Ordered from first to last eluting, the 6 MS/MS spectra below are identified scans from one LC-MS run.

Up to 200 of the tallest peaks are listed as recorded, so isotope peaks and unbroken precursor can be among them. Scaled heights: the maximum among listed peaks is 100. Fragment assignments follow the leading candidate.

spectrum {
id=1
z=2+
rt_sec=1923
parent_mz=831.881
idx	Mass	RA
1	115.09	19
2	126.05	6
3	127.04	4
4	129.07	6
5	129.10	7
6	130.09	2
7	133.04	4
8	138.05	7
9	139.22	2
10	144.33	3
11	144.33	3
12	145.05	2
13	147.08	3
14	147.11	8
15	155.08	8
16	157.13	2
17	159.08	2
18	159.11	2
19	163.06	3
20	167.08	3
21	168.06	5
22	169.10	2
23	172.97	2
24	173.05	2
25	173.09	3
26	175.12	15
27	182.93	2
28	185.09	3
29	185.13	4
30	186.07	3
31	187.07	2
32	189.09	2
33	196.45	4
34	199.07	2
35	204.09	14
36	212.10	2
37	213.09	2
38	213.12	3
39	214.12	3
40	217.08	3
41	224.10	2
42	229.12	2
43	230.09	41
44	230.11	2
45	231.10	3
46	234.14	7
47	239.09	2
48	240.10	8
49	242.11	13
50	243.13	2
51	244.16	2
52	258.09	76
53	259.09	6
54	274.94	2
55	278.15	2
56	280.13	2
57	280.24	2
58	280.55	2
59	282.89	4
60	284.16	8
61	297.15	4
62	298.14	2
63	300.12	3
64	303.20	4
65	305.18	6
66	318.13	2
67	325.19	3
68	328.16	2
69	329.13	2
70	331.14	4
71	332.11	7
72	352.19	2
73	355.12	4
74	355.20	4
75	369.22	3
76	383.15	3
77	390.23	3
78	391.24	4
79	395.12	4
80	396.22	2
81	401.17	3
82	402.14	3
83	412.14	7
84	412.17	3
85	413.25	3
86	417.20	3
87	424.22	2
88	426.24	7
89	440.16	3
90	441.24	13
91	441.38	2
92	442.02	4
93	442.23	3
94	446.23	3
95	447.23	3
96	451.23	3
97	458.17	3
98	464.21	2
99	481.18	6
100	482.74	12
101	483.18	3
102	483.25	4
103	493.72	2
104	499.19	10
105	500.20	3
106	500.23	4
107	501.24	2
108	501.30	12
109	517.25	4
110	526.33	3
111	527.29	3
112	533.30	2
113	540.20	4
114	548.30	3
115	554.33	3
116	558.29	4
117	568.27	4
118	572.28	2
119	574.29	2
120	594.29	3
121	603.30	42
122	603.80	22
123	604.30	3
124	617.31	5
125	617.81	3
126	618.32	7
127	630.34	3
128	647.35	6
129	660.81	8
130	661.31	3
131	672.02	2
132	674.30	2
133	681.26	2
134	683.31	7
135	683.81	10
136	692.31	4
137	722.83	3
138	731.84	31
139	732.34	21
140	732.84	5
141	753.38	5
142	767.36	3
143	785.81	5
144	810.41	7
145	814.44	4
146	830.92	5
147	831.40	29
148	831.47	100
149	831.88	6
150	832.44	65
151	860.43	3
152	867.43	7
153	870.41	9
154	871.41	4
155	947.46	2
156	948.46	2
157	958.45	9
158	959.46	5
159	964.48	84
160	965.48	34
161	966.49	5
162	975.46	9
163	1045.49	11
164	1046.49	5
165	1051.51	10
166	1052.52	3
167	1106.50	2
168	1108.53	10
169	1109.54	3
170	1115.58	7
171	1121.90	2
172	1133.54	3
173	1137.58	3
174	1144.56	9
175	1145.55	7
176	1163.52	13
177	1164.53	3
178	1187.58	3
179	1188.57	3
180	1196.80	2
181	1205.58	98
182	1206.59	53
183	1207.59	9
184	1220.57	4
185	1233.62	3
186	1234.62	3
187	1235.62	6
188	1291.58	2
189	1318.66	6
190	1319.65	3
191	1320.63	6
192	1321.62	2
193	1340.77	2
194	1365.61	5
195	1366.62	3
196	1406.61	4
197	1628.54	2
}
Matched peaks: 175.12 is y1, 369.22 is y3, 426.24 is y4, 527.29 is y5, 753.38 is y7, 810.41 is y8, 867.43 is y9, 964.48 is y10, 482.74 is y10^2+, 1051.51 is y11, 1108.53 is y12, 1205.58 is y13, 603.30 is y13^2+, 1365.61 is y14, 683.31 is y14^2+, 731.84 is y15^2+, 767.36 is y16^2+, 298.14 is b3, 458.17 is b4, 352.19 is y3-17, 517.25 is y11-18^2+, 1187.58 is y13-18, 594.29 is y13-18^2+, 674.30 is y14-18^2+, 722.83 is y15-18^2+, 280.13 is b3-18, 440.16 is b4-18, 681.26 is b7-18, 173.09 is a2, 212.10 is int PGG, 224.10 is int PGS-18, 242.11 is int PGS, 329.13 is int APC[+57.0215], 402.14 is int C[+57.0215]PGS, 499.19 is int PC[+57.0215]PGS, 133.04 is C(cam) immonium, 483.25 is y10^2+ 13C, 500.20 is int PC[+57.0215]PGS 13C, 603.80 is y13^2+ 13C, 604.30 is y13^2+ 13C2, 683.81 is y14^2+ 13C, 732.34 is y15^2+ 13C, 732.84 is y15^2+ 13C2, 965.48 is y10 13C, 966.49 is y10 13C2, 1052.52 is y11 13C, 1109.54 is y12 13C, 1206.59 is y13 13C, 1207.59 is y13 13C2, 1366.62 is y14 13C
ID: EAPC[+57.0215]PGSPGGPETGPPR
Confidence: almost certain, 99%
Alternatives: nothing close
Molecular formula: C69H107N21O25S; Monoisotopic mass: 1661.7468 Da; Order not shown by the fragments: P11-E12

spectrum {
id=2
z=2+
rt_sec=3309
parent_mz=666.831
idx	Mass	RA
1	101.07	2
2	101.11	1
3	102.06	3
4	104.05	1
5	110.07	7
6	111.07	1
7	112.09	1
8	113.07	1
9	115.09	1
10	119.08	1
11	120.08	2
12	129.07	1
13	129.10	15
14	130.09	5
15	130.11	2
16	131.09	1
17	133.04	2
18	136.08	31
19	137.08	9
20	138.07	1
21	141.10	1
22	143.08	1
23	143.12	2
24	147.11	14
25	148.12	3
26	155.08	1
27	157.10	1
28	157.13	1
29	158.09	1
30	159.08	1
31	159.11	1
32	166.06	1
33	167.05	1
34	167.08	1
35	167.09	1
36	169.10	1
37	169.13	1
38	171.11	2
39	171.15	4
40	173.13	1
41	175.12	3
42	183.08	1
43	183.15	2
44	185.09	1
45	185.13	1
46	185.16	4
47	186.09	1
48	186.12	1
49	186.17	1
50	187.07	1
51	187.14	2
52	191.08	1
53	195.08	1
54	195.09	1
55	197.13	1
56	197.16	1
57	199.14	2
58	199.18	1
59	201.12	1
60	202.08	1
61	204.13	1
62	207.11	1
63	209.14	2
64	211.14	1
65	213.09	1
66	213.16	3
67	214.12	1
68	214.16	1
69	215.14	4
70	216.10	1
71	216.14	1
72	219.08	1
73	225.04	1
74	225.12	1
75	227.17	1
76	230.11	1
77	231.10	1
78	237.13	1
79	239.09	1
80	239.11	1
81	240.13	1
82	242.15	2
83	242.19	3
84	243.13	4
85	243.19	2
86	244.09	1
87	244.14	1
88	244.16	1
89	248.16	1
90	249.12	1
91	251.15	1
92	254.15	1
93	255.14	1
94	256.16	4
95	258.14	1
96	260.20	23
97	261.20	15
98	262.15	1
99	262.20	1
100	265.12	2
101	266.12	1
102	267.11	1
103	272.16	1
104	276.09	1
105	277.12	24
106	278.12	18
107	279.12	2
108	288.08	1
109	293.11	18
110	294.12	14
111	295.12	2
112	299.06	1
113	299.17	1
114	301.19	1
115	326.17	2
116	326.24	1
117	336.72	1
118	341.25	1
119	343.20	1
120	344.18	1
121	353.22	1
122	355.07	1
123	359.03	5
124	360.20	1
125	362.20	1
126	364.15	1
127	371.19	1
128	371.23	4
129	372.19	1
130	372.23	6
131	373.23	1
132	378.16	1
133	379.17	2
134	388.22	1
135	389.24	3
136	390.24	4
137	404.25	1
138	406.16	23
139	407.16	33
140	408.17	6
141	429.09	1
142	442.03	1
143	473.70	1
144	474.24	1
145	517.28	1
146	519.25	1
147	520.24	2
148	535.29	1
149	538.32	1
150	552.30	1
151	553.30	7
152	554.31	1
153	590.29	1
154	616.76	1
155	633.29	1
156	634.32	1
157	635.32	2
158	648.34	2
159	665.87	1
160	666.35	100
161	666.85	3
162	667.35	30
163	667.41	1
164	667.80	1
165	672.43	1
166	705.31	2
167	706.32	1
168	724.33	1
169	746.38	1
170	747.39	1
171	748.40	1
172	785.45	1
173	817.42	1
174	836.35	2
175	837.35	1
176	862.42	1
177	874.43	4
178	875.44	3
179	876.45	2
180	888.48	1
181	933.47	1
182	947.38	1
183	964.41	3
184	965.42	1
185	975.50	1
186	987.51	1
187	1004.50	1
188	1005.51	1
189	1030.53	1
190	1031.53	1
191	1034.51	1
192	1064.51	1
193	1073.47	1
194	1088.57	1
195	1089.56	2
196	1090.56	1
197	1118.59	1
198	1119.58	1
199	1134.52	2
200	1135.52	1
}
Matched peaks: 175.12 is y1, 360.20 is y4, 590.29 is y6, 705.31 is y7, 836.35 is y8, 964.41 is y9, 1134.52 is y11, 199.14 is b2, 256.16 is b3, 158.09 is y1-17, 947.38 is y9-17, 473.70 is y9-18^2+, 171.15 is a2, 101.07 is Q immonium, 102.06 is E immonium, 104.05 is M immonium, 112.09 is R-17 immonium, 706.32 is y7 13C, 837.35 is y8 13C, 965.42 is y9 13C, 1135.52 is y11 13C
ID: VVGIQMDTEGAGR
Confidence: highly likely, 90%
Alternatives: nothing close
Molecular formula: C54H93N17O20S; Monoisotopic mass: 1331.6503 Da; Order not shown by the fragments: T8-E9, G10-G12

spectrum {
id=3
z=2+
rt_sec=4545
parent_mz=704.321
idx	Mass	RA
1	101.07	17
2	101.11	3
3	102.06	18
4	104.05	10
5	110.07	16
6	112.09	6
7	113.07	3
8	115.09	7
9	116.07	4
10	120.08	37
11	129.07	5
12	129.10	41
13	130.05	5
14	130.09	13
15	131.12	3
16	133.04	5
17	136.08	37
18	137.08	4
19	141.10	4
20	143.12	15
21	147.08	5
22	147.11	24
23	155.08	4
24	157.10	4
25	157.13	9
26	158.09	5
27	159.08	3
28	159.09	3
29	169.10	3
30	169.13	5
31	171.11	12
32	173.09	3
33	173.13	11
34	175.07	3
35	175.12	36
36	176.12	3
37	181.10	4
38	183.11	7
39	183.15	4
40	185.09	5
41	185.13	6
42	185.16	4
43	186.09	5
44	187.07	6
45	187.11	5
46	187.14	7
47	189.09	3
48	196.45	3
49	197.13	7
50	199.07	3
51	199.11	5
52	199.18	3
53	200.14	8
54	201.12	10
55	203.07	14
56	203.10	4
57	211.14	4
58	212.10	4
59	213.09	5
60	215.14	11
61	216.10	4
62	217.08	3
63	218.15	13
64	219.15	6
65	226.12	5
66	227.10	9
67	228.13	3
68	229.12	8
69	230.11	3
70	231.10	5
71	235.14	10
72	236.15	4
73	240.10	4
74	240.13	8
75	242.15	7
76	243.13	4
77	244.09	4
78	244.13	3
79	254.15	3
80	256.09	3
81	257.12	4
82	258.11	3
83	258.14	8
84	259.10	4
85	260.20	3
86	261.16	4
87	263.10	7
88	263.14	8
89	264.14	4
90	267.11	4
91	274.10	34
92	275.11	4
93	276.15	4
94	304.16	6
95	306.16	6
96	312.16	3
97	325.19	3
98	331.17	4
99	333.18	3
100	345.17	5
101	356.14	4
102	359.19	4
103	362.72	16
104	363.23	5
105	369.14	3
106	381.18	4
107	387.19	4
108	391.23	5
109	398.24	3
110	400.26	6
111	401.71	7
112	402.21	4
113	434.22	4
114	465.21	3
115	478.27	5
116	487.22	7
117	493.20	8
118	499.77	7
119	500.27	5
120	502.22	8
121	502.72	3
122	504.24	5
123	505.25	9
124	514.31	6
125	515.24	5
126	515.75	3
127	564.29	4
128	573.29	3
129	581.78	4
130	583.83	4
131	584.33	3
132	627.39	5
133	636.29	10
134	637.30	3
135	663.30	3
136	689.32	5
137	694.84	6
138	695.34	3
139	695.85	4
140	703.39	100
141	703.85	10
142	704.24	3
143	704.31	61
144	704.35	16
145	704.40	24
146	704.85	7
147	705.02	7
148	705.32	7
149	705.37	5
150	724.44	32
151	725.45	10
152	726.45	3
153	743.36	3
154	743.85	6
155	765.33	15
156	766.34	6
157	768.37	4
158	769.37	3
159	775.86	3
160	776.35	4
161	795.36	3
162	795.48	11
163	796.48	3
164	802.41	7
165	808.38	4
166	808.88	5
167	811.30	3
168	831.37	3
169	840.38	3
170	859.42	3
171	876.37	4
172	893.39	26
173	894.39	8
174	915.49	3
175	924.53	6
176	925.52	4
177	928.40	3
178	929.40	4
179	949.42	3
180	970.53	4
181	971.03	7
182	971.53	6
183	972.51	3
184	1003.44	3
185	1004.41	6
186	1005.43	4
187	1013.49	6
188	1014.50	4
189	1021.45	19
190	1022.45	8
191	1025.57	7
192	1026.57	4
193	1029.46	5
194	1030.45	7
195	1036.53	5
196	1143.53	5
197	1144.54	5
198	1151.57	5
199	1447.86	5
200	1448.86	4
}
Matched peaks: 175.12 is y1, 306.16 is y2, 434.22 is y3, 505.25 is y4, 636.29 is y5, 765.33 is y6, 893.39 is y7, 1021.45 is y8, 203.07 is b2, 274.10 is b3, 387.19 is b4, 515.24 is b5, 158.09 is y1-17, 876.37 is y7-17, 1003.44 is y8-18, 502.22 is y8-18^2+, 256.09 is b3-18, 175.07 is a2, 359.19 is a4, 101.07 is Q immonium, 102.06 is E immonium, 104.05 is M immonium, 112.09 is R-17 immonium, 176.12 is y1 13C, 275.11 is b3 13C, 502.72 is y8-18^2+ 13C, 637.30 is y5 13C, 766.34 is y6 13C, 894.39 is y7 13C, 1022.45 is y8 13C
ID: SDALQQEMAQMR
Confidence: almost certain, 99%
Alternatives: nothing close
Molecular formula: C55H94N18O21S2; Monoisotopic mass: 1406.6282 Da; Order not shown by the fragments: S1-D2

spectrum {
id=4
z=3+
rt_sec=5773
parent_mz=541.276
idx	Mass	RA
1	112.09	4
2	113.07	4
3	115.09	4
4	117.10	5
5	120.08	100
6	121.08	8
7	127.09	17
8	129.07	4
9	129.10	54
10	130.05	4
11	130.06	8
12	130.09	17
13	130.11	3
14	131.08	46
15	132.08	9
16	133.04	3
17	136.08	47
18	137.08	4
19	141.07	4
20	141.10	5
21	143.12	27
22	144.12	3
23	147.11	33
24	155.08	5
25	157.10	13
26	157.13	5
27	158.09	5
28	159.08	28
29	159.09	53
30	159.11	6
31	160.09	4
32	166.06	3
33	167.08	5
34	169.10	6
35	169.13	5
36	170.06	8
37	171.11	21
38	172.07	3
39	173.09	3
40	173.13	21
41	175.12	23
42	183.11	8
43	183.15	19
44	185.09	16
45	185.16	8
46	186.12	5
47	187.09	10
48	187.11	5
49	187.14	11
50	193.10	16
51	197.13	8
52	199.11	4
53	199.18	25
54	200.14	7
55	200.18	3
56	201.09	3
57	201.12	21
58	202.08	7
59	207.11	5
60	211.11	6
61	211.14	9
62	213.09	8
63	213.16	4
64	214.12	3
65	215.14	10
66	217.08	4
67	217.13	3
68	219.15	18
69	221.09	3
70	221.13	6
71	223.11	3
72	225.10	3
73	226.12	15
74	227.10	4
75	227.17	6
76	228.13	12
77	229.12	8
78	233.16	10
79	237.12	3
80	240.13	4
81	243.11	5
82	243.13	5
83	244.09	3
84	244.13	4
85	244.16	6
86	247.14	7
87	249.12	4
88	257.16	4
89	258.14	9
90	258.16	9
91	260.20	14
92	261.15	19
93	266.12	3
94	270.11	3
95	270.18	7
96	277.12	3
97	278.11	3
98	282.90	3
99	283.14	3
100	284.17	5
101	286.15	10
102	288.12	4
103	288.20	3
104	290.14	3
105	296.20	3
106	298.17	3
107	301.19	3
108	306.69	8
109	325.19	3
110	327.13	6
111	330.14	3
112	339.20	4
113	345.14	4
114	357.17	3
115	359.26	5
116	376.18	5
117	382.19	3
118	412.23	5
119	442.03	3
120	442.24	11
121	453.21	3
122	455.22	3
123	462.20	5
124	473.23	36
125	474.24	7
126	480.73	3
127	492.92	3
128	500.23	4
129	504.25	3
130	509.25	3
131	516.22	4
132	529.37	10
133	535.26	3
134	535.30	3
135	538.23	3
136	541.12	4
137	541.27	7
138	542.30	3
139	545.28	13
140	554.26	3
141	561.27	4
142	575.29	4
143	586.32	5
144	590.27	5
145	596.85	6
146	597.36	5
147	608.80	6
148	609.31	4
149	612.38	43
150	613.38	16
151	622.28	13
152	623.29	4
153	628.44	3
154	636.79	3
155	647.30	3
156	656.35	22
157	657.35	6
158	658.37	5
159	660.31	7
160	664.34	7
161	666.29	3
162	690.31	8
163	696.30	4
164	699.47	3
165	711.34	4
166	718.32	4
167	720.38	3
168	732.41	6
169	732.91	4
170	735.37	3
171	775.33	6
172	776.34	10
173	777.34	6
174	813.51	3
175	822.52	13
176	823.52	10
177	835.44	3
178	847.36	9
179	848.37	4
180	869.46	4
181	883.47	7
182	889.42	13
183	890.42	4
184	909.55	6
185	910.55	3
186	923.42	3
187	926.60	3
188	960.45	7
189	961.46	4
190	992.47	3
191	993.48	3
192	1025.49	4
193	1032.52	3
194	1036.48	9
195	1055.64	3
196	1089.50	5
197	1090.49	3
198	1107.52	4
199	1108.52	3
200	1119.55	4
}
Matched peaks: 147.11 is y1, 261.15 is y2, 131.08 is y2^2+, 376.18 is y3, 473.23 is y4, 237.12 is y4^2+, 586.32 is y5, 500.23 is b4, 647.30 is b5, 776.34 is b6, 889.42 is b7, 1036.48 is b8, 575.29 is b9^2+, 129.10 is y1-18, 130.09 is y1-17, 244.13 is y2-17, 455.22 is y4-18, 690.31 is y11-17^2+, 541.27 is precursor^3+, 327.13 is int PDN, 120.08 is F immonium, 133.04 is C(cam) immonium, 121.08 is F immonium 13C, 474.24 is y4 13C, 777.34 is b6 13C, 890.42 is b7 13C
ID: KPNC[+57.0215]FELFIPDNK
Confidence: almost certain, 99%
Alternatives: nothing close
Molecular formula: C74H112N18O21S; Monoisotopic mass: 1620.7970 Da; Order not shown by the fragments: K1-C4

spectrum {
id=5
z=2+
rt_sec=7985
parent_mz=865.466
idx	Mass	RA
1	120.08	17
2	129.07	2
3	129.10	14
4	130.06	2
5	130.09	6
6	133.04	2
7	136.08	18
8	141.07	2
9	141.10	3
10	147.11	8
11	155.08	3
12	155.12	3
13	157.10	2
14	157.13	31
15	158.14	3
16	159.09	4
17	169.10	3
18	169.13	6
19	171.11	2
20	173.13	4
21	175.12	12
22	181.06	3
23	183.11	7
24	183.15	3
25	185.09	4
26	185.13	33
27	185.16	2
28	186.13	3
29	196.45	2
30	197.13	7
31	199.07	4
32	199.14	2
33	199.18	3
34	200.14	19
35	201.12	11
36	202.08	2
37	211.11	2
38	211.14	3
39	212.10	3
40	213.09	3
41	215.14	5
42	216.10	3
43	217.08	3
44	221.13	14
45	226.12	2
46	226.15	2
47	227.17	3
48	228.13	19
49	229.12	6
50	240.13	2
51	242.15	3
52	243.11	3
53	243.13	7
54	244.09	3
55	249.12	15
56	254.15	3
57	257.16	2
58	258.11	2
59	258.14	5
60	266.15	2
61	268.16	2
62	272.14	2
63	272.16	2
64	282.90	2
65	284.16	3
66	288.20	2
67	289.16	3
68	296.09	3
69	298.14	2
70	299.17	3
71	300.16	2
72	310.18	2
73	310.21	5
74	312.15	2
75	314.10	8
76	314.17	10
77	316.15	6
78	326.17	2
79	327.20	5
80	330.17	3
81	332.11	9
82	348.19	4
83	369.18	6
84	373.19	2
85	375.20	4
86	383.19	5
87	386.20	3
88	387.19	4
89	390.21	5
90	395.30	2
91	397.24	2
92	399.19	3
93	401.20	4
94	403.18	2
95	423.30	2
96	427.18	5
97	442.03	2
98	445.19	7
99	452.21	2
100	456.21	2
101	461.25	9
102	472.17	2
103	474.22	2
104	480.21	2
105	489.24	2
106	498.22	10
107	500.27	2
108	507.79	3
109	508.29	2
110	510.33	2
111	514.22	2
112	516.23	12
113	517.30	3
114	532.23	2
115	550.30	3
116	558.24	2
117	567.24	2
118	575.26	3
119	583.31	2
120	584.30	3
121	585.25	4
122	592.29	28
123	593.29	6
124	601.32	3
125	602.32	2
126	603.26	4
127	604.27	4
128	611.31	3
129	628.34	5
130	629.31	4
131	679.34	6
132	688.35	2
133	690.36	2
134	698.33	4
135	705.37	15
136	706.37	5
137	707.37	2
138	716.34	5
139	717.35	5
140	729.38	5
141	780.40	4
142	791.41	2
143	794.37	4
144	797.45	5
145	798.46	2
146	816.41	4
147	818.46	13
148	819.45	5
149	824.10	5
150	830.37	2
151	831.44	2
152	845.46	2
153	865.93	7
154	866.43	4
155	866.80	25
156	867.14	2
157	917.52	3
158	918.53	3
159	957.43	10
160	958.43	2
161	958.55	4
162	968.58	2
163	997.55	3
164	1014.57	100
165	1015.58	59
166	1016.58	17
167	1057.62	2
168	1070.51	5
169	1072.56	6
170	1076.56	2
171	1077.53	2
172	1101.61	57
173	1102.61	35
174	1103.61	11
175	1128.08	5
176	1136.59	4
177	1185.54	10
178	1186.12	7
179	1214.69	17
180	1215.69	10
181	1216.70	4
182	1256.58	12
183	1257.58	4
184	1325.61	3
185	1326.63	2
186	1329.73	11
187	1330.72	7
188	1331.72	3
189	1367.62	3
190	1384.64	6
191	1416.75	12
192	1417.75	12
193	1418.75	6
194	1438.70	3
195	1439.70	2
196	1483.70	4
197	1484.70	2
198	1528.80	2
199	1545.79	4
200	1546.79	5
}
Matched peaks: 175.12 is y1, 289.16 is y2, 390.21 is y3, 461.25 is y4, 592.29 is y5, 705.37 is y6, 818.46 is y7, 917.52 is y8, 1014.57 is y9, 507.79 is y9^2+, 1101.61 is y10, 1214.69 is y11, 1329.73 is y12, 1416.75 is y13, 1545.79 is y14, 185.13 is b2, 314.17 is b3, 401.20 is b4, 516.23 is b5, 629.31 is b6, 716.34 is b7, 272.14 is y2-17, 373.19 is y3-17, 575.26 is y5-17, 688.35 is y6-17, 997.55 is y9-17, 383.19 is b4-18, 498.22 is b5-18, 611.31 is b6-18, 698.33 is b7-18, 157.13 is a2, 601.32 is a6, 157.10 is int SP-28, 169.13 is int PV-28, 173.13 is int LS-28, 183.11 is int LS-18, 185.09 is int SP, 197.13 is int PV, 199.07 is int ES-18, 199.18 is int LI-28, 201.12 is int LS, 215.14 is int LE-28, 216.10 is int TN, 217.08 is int ES, 227.17 is int LI, 229.12 is int DL, 243.13 is int LE, 266.15 is int SPV-18, 284.16 is int SPV, 298.14 is int SDL-18, 310.21 is int PVL, 312.15 is int LES-18, 314.10 is int ESD-18, 316.15 is int SDL, 330.17 is int LES, 332.11 is int ESD, 397.24 is int LSPV, 403.18 is int SDLS, 423.30 is int PVLI, 445.19 is int LESD, 158.14 is a2 13C, 186.13 is b2 13C, 508.29 is y9^2+ 13C, 593.29 is y5 13C, 602.32 is a6 13C, 706.37 is y6 13C, 819.45 is y7 13C, 918.53 is y8 13C, 1015.58 is y9 13C, 1016.58 is y9 13C2, 1102.61 is y10 13C, 1103.61 is y10 13C2, 1215.69 is y11 13C, 1216.70 is y11 13C2, 1330.72 is y12 13C, 1331.72 is y12 13C2, 1417.75 is y13 13C, 1418.75 is y13 13C2, 1546.79 is y14 13C
ID: ALESDLSPVLIMATNR
Confidence: highly likely, 90%
Alternatives: nothing close
Molecular formula: C74H128N20O25S; Monoisotopic mass: 1728.9080 Da; Order not shown by the fragments: A1-L2
Probably co-isolated: TFVQADIYDEFVER [z=2] - 249.12 is b2, 348.19 is b3, 550.30 is y4, 679.34 is y5, 794.37 is y6, 957.43 is y7, 1070.51 is y8, 1185.54 is y9, 1256.58 is y10, 1384.64 is y11, 1483.70 is y12

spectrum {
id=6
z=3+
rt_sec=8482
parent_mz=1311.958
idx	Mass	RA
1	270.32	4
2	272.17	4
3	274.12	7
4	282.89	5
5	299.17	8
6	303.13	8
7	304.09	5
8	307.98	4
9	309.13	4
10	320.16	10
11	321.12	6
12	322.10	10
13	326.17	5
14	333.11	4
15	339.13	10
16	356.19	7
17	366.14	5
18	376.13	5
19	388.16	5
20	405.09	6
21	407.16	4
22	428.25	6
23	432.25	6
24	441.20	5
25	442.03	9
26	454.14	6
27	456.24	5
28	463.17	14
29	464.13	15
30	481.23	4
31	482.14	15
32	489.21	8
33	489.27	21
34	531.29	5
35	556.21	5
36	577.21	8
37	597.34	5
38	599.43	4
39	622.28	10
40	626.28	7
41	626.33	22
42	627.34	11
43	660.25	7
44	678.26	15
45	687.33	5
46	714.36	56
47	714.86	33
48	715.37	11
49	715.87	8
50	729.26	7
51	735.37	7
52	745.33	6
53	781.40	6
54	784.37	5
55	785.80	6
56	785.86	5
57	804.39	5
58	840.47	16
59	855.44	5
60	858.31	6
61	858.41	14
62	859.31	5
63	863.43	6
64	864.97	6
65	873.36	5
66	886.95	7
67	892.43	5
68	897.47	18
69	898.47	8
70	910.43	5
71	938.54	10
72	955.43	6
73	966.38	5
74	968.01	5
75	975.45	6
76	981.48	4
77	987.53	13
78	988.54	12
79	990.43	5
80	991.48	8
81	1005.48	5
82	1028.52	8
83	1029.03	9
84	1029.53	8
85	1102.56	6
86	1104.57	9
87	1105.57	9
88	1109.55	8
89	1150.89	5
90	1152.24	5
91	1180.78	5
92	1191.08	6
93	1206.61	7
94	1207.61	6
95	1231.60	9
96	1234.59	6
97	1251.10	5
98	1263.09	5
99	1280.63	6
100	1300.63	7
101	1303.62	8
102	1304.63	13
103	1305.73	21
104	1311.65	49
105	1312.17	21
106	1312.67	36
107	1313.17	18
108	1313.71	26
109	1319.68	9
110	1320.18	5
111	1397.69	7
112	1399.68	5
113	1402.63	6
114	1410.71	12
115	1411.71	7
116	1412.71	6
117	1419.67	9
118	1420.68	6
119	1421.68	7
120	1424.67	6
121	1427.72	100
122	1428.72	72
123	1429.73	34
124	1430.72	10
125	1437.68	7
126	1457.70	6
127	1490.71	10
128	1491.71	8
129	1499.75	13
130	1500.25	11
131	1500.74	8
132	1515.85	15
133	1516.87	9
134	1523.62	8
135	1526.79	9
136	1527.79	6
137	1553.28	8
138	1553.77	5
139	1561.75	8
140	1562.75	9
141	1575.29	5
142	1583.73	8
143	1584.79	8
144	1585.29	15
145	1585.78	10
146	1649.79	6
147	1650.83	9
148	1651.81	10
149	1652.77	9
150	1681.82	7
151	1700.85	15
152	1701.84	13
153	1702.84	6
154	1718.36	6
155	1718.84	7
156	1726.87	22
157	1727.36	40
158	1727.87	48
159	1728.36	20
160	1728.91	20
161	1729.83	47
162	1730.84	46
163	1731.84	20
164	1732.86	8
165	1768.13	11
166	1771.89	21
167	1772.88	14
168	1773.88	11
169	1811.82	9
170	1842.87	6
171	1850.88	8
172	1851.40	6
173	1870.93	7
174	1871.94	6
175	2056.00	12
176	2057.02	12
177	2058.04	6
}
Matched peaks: 432.25 is y4, 489.27 is y5, 626.33 is y6, 840.47 is y8, 987.53 is y9, 1102.56 is y10, 1231.60 is y11, 1427.72 is y13, 714.36 is y13^2+, 1526.79 is y14, 1700.85 is y16, 1771.89 is y17, 1028.52 is y20^2+, 1319.68 is y25^2+, 1726.87 is y33^2+, 322.10 is b3, 482.14 is b4, 1523.62 is b14, 1575.29 is y30-18^2+, 1718.36 is y33-17^2+, 304.09 is b3-18, 464.13 is b4-18, 454.14 is a4, 299.17 is int QIG, 326.17 is int PVE, 356.19 is int LNQ, 441.20 is int PVED, 456.24 is int PSTGL, 627.34 is y6 13C, 714.86 is y13^2+ 13C, 715.37 is y13^2+ 13C2, 715.87 is y13^2+ 13C3, 988.54 is y9 13C, 1029.03 is y20^2+ 13C, 1029.53 is y20^2+ 13C2, 1320.18 is y25^2+ 13C, 1428.72 is y13 13C, 1429.73 is y13 13C2, 1527.79 is y14 13C, 1701.84 is y16 13C, 1702.84 is y16 13C2, 1727.36 is y33^2+ 13C, 1727.87 is y33^2+ 13C2, 1772.88 is y17 13C, 1773.88 is y17 13C2
ID: SM[+15.9949]SC[+57.0215]PSTGLTEENLNQIGQVASSVPVEDFTIHGGLSR
Confidence: highly likely, 90%
Alternatives: nothing close
Molecular formula: C164H265N47O61S2; Monoisotopic mass: 3932.8520 Da; Order not shown by the fragments: S1-S3, P5-E12, N13-L14, N15-I17, G18-V20, P25-V26, T30-I31, G34-R37
Probably co-isolated: VPFVDEPIPDPIPQAAPAPVSAAVAR [z=2] - 687.33 is b6, 897.47 is b8, 938.54 is y10, 1109.55 is b10, 1515.85 is y16

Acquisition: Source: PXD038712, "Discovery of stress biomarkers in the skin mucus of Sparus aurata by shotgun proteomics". Species: Sparus aurata. Sample details: material: skin mucus; treatment: hypoxia. The proteins had been digested by trypsin. Spectra from Q Exactive.